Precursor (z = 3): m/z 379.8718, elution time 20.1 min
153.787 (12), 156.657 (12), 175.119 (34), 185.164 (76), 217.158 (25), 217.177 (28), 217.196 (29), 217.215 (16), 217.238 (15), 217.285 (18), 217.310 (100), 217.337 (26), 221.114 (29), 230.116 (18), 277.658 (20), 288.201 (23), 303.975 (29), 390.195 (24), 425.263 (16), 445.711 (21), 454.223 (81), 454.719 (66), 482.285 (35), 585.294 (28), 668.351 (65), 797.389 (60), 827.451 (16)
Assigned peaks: 175.119 is y1+, 288.201 is y2+, 425.263 is y3+, 482.285 is y4+, 668.351 is y6+, 797.389 is y7+, 390.195 is y7-H2O++, 454.223 is y8-H2O++, 454.719 is y8-NH3++, 185.164 is a2+
Best hit: IVQEGEGHIR
Certainty: 99%
Not ruled out: none found
Calculated monoisotopic mass: 1136.5938 Da
Intensity explained: 52%
Bond coverage: 6 of 9
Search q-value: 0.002
Protein match: GDP-fucose protein O-fucosyltransferase 1 (pofut1, F1R676)
Protein's organism: Danio rerio
Neutral mass: 1136.594 Da
Residues the ladder does not order: I1-Q3, G5-E6

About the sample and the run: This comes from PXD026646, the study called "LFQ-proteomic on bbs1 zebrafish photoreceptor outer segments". The sample was prepared from Danio rerio. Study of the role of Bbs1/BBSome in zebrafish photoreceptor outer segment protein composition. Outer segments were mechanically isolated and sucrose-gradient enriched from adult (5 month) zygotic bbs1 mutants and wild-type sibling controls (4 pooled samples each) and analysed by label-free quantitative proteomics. Experimental condition: material: photoreceptor outer segments (retina); genotype: bbs1 knockout; time: adult, 5 months; extract: sucrose gradient enriched outer segments. The proteins underwent trypsin digestion. Fragment spectra were generated by HCD and measured on Q Exactive HF.